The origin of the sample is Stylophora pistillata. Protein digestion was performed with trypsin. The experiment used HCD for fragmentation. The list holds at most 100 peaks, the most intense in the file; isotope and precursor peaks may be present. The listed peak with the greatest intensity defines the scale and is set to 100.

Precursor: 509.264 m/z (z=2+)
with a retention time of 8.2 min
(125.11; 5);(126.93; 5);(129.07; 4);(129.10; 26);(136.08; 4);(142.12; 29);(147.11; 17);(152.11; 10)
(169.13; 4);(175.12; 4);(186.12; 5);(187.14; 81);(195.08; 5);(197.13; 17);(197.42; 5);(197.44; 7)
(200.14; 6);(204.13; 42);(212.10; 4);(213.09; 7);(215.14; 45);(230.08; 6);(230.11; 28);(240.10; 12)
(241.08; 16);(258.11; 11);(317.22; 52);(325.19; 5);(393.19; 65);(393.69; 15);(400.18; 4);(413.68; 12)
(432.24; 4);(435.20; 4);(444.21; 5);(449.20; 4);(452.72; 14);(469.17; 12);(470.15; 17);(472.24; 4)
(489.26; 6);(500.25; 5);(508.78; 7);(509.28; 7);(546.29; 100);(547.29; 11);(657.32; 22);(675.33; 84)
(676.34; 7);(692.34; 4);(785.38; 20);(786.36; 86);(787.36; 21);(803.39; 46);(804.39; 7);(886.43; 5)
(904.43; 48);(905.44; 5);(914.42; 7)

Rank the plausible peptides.
LTQEGGDLGK
Assignment confidence: very high, 99%

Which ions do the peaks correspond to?
* 147.11 = y1
* 204.13 = y2
* 317.22 = y3
* 432.24 = y4
* 489.26 = y5
* 546.29 = y6
* 675.33 = y7
* 803.39 = y8
* 904.43 = y9
* 452.72 = y9^2
* 215.14 = b2
* 472.24 = b4
* 129.10 = y1-18
* 186.12 = y2-18
* 657.32 = y7-18
* 785.38 = y8-18
* 786.36 = y8-17
* 393.19 = y8-18^2
* 886.43 = y9-18
* 444.21 = y9-17^2
* 197.13 = b2-18
* 325.19 = b3-18
* 187.14 = a2
* 500.25 = parent-18^2
* 212.10 = internal TQ-18
* 230.08 = internal GGD
* 230.11 = internal TQ
* 240.10 = internal QE-18
* 258.11 = internal QE
* 393.69 = y8-18^2+i
* 547.29 = y6+i
* 676.34 = y7+i
* 787.36 = y8-17+i
* 804.39 = y8+i
* 905.44 = y9+i